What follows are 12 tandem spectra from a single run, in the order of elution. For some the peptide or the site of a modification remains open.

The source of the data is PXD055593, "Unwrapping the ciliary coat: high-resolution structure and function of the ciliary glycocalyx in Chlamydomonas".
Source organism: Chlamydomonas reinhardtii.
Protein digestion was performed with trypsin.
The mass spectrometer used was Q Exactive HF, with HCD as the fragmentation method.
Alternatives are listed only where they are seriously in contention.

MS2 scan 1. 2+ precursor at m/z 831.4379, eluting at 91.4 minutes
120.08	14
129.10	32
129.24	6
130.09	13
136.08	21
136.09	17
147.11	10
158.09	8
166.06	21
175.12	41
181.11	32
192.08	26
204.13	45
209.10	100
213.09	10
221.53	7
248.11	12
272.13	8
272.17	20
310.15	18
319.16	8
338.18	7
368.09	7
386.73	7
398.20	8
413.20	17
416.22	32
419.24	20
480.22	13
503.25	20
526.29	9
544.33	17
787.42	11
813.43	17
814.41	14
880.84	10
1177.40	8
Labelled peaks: 147.11 = y1 | 204.13 = y2 | 319.16 = y3 | 416.22 = y4 | 503.25 = y5 | 209.10 = b2 | 310.15 = b3 | 129.10 = y1-H2O | 130.09 = y1-NH3 | 398.20 = y4-H2O | 480.22 = b5-H2O | 181.11 = a2 | 213.09 = int PD | 413.20 = int LSPD | 136.08 = imm. Y
First choice: AHTSTVYSVVLSPDGK isolated at M+1 (prob. 90%)
Elemental formula: C73H117N19O25
Neutral mass: 1660.861 Da (M+1 peak)

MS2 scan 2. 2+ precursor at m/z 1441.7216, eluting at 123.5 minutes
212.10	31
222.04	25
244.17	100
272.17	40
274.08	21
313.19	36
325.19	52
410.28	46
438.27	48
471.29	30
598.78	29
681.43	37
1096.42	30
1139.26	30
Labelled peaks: 244.17 = y2 | 471.29 = y5 | 681.43 = y7 | 313.19 = b3 | 325.19 = int PIGG | 438.27 = int PIGGI
First choice: ALQANDSNNTDFQNVPNPTASPIGGIPK isolated at M+2 (prob. 45%)
Neutral mass: 2881.429 Da (M+2 peak)

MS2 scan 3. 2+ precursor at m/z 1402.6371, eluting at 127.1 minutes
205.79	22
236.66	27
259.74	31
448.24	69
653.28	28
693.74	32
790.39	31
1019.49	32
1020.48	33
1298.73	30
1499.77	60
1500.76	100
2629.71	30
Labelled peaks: 448.24 = y3 | 790.39 = y7 | 1019.49 = y10 | 1499.77 = y15 | 1500.76 = y15 M+1
First choice: GGGGTAAEEEEAEDPQAAISAAGLGDC[Carbamidomethyl]LR isolated at M+2 (prob. 60%)
Neutral mass: 2803.260 Da (M+2 peak)

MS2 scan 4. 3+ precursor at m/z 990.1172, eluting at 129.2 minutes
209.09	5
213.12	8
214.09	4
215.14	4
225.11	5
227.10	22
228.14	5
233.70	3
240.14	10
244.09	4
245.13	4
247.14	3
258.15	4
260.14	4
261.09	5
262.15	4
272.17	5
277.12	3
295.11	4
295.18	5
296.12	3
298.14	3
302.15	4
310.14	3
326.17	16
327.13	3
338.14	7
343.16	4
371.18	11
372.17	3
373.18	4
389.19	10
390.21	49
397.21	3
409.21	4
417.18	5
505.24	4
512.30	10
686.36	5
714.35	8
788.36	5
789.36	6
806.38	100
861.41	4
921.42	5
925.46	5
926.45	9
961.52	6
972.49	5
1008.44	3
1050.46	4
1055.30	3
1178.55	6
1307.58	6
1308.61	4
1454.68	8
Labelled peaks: 262.15 = y2 | 390.21 = y4 | 505.24 = y5 | 806.38 = y8 | 921.42 = y9 | 1050.46 = y10 | 1178.55 = y11 | 1307.58 = y12 | 1454.68 = y13 | 260.14 = b2 | 389.19 = b3 | 714.35 = b6 | 861.41 = b7 | 1008.44 = b8 | 245.13 = y2-NH3 | 373.18 = y4-NH3 | 788.36 = y8-H2O | 789.36 = y8-NH3 | 371.18 = b3-H2O | 686.36 = a6 | 209.09 = int EP-H2O | 227.10 = int EP | 228.14 = int QV | 240.14 = int EK-H2O | 244.09 = int DQ | 258.15 = int EK | 261.09 = int ME | 277.12 = int FE | 295.11 = int FM[Oxidation] | 302.15 = int PGF | 326.17 = int PEV | 343.16 = int DQV | 417.18 = int DPGF
First choice: KMEPEVFM[Oxidation]YDQVFEKEDPGFDGASR isolated at M+1 (prob. 95%)
Elemental formula: C131H191N31O44S2
Neutral mass: 2967.330 Da (M+1 peak)

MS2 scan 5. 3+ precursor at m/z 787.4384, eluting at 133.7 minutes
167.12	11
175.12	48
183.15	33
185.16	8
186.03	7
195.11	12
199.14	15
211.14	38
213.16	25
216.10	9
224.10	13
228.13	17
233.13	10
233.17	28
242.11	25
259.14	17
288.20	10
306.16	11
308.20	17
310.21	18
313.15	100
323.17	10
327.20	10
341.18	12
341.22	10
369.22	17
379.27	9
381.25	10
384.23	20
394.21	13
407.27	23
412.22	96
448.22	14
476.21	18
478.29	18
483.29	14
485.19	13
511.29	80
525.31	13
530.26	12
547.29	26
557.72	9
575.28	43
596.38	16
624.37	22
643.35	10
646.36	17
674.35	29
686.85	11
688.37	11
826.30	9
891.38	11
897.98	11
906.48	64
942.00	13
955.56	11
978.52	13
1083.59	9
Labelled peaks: 175.12 = y1 | 369.22 = y3 | 955.56 = y8 | 686.85 = y13++ | 906.48 = y18++ | 942.00 = y19++ | 1083.59 = y22++ | 195.11 = b2 | 308.20 = b3 | 407.27 = b4 | 167.12 = a2
First choice: PPLVAAPGVSVGSGTDLVSMRPPR (prob. 90%)
Elemental formula: C103H174N30O31S
Neutral mass: 2359.293 Da

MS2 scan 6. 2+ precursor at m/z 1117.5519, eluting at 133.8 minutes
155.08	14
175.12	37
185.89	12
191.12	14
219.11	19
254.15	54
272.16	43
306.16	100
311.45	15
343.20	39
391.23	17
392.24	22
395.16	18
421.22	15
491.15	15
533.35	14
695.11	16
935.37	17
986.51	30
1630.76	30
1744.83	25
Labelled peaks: 175.12 = y1 | 306.16 = y2 | 986.51 = y9 | 1630.76 = y16 | 272.16 = b3 | 343.20 = b4 | 254.15 = b3-H2O | 155.08 = int GP | 191.12 = int AF-CO | 219.11 = int AF
First choice: ASLAFLGGGKDDDGQLLGPDMR isolated at M+1 (prob. 90%)
Elemental formula: C95H153N27O33S
Neutral mass: 2233.089 Da (M+1 peak)

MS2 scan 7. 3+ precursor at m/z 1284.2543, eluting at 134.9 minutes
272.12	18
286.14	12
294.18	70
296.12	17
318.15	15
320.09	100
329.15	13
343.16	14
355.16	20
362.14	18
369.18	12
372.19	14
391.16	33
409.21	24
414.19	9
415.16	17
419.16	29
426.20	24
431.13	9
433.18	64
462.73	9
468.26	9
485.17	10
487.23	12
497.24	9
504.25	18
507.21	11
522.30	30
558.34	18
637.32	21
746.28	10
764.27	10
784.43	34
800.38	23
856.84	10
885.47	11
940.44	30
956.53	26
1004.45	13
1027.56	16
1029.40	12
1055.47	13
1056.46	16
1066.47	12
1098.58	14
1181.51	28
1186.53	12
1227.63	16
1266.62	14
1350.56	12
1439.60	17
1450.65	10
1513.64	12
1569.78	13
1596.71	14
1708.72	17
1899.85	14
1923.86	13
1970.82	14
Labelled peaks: 558.34 = y6 | 784.43 = y8 | 885.47 = y9 | 956.53 = y10 | 1027.56 = y11 | 1098.58 = y12 | 1227.63 = y13 | 1569.78 = y17 | 1066.47 = b10 | 1181.51 = b11 | 1439.60 = b13 | 1708.72 = b16 | 940.44 = y21-H2O++ | 272.12 = int AAE | 329.15 = int AGAE | 343.16 = int AAAE | 355.16 = int PEGA | 426.20 = int PAGAE
First choice: RPPAGAEEEEDEEGPDTAAADAAAEAAEAAATPEGAAALR isolated at M+2 (prob. 90%)
Elemental formula: C157H246N46O67
Neutral mass: 3849.741 Da (M+2 peak)

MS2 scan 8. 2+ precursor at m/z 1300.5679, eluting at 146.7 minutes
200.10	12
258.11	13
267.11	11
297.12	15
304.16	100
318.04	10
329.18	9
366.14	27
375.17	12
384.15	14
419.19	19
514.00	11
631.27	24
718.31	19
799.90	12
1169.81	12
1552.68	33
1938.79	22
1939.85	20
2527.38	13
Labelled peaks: 304.16 = y2 | 419.19 = y3 | 631.27 = y5 | 718.31 = y6 | 1552.68 = y13 | 200.10 = b2 | 297.12 = b3-NH3 | 384.15 = b4-NH3 | 258.11 = int GAE | 329.18 = int TVQ
First choice: QANSFLGAEEPMMTVQFSPDDER isolated at M+1 (prob. 50%) / QAN[Deamidated]SFLGAEEPMMTVQFSPDDER (prob. 30%) / Q[Deamidated]ANSFLGAEEPMMTVQFSPDDER (prob. 10%)
The extra dalton could be deamidation or an isotope peak.
Neutral mass: 2599.121 Da (M+1 peak)

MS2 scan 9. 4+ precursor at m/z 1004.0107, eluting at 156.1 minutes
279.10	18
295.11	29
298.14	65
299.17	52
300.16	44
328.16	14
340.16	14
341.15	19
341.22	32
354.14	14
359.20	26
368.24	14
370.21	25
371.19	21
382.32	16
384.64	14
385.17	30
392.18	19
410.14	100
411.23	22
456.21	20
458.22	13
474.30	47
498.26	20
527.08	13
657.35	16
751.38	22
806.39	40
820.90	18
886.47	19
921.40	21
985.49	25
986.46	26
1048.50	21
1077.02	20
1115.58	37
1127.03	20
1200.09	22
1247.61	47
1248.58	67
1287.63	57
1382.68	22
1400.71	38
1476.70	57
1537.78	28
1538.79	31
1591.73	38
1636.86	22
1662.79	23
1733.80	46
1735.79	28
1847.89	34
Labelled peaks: 1115.58 = y12 | 1287.63 = y14 | 1400.71 = y15 | 1537.78 = y16 | 1636.86 = y17 | 1048.50 = y21++ | 1077.02 = y22++ | 751.38 = y23+++ | 1200.09 = y24++ | 299.17 = b3 | 370.21 = b4 | 886.47 = b9 | 1382.68 = y15-H2O | 1247.61 = y25-H2O++ | 300.16 = int GEL | 1538.79 = y16 M+1
First choice: VQAAINAAFAEDGELIFVGSEQN[Deamidated]VHLGDASAAAARPDSAK isolated at M+1 (prob. 70%) / VQAAINAAFAEDGELIFVGSEQ[Deamidated]NVHLGDASAAAARPDSAK isolated at M+1 (prob. 20%)
Neutral mass: 4012.014 Da (M+1 peak)

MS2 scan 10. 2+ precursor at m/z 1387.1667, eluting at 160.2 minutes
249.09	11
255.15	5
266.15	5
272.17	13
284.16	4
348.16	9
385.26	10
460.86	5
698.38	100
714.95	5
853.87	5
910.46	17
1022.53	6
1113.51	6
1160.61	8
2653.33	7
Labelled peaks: 272.17 = y2 | 385.26 = y3 | 698.38 = y6 | 910.46 = y8 | 1160.61 = y10 | 249.09 = b2 | 348.16 = b3 | 255.15 = y2-NH3 | 284.16 = b3-CH4SO
First choice: M[Oxidation]TVVEGWFAGQQFDHLPDPSELPR isolated at M+1 (prob. 85%)
Elemental formula: C125H182N32O38S
Neutral mass: 2772.319 Da (M+1 peak)

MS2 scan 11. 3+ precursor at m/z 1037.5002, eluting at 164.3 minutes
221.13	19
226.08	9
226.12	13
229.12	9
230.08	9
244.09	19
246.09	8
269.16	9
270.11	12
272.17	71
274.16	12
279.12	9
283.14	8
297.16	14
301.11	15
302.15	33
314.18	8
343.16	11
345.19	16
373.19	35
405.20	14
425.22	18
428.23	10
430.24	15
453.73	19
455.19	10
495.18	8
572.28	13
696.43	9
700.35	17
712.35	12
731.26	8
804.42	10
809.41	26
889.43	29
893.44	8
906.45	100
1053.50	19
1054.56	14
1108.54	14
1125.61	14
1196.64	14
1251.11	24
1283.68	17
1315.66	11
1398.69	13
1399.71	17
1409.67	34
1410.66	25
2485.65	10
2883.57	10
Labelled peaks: 712.35 = y6 | 809.41 = y7 | 405.20 = y7++ | 906.45 = y8 | 453.73 = y8++ | 1108.54 = y10 | 1409.67 = y13 | 804.42 = b7 | 889.43 = y8-NH3 | 274.16 = b2-H2O | 301.11 = int NEG | 302.15 = int FPG | 343.16 = int VNE | 373.19 = int PGFA
First choice: KYVNEGLLDNMEFFPGFAMPPNTANHR isolated at M+1 (prob. 55%)
Neutral mass: 3109.479 Da (M+1 peak)

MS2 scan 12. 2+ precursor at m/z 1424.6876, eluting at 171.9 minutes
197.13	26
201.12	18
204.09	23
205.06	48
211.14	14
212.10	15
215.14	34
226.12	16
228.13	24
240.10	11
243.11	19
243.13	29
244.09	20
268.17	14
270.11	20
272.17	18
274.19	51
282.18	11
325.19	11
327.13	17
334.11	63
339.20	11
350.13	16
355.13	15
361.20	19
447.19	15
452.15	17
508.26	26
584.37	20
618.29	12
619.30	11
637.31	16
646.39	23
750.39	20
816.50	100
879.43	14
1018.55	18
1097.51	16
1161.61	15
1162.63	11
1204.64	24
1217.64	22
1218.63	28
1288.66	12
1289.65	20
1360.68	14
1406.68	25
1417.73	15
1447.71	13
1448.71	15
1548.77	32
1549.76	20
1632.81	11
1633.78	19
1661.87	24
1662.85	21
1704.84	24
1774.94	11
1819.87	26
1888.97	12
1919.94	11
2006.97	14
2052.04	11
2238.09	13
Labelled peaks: 646.39 = y6 | 816.50 = y8 | 1018.55 = y10 | 1204.64 = y11 | 1447.71 = y13 | 1548.77 = y14 | 1661.87 = y15 | 1774.94 = y16 | 1888.97 = y17 | 2052.04 = y18 | 2238.09 = y20 | 205.06 = b2 | 334.11 = b3 | 447.19 = b4 | 270.11 = b3-CH4SO | 228.13 = int GLG | 350.13 = int YGE | 1448.71 = y13 M+1
First choice: M[Oxidation]GELYGEYNLLTNEWSDGLGSTLIR isolated at M+1 (prob. 99%)
Elemental formula: C125H191N31O43S
Neutral mass: 2847.361 Da (M+1 peak)